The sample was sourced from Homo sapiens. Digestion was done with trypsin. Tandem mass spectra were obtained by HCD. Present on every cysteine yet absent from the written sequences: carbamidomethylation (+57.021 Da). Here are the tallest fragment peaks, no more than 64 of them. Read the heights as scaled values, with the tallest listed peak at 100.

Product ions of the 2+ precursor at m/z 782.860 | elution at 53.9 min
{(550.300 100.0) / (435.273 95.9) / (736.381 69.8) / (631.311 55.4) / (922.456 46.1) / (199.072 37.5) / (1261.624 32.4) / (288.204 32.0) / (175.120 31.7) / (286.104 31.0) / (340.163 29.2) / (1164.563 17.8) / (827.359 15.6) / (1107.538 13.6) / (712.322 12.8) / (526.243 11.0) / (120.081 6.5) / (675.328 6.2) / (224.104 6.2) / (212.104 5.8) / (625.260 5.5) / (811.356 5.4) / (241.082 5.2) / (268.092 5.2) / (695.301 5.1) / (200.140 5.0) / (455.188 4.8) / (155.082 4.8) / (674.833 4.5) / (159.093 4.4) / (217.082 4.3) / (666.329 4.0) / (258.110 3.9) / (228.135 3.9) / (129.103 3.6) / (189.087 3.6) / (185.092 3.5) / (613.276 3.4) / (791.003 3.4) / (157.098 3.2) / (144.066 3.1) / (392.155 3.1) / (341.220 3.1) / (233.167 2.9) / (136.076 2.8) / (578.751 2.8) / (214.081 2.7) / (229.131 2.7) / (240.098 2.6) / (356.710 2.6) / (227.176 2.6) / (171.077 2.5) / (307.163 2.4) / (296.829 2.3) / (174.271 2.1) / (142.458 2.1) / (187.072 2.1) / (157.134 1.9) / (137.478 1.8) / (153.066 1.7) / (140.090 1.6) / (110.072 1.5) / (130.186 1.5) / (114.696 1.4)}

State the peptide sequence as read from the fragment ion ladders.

The precursor ion at m/z 782.860 carries charge 2+, so its neutral mass is 1563.705 Da.

The y ladder begins at 19.018 (water plus a proton) and is read from the C-terminus:
y1 175.120: +156.102 = R
y2 288.204: +113.084 = L/I
y3 435.273: +147.069 = F
y4 550.300: +115.027 = perhaps D
y5 736.381: +186.081 = W
y6 922.456: +186.075 = W
y8 1107.538: +185.082 = maybe A + N, or G + Q; order not shown
y9 1164.563: +57.025 = G
y10 1261.624: +97.061 = P
Subtract the last y ion from the whole peptide (MH+): 303.09 = an open gap

That gives [gap 303.09]PG[gap 185.082]WW[gap 115.027]FLR; these steps do not settle the rest. I and L are not distinguished.

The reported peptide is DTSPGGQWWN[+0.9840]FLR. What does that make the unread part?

303.09 = DTS (calculated 303.107)
185.082 = GQ (calculated 185.080)
115.027 = N[+0.9840] (calculated 115.027)
Whole peptide: calculated 1563.711 Da, measured 1563.705.

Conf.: high, 90%
Ions assigned: 550.300 -> y4 | 435.273 -> y3 | 736.381 -> y5 | 631.311 -> y10++ | 922.456 -> y6 | 199.072 -> b2-H2O | 1261.624 -> y10 | 288.204 -> y2 | 175.120 -> y1 | 286.104 -> b3-H2O | 340.163 -> internal PGGQ | 1164.563 -> y9 | 1107.538 -> y8 | 712.322 -> internal PGGQWW | 526.243 -> internal PGGQW | 120.081 -> imm F | 212.104 -> internal PGG | 625.260 -> b7-H2O | 155.082 -> internal PG | 674.833 -> y11++ | 159.093 -> imm W | 217.082 -> b2 | 189.087 -> a2 | 185.092 -> internal SP | 157.098 -> internal SP-CO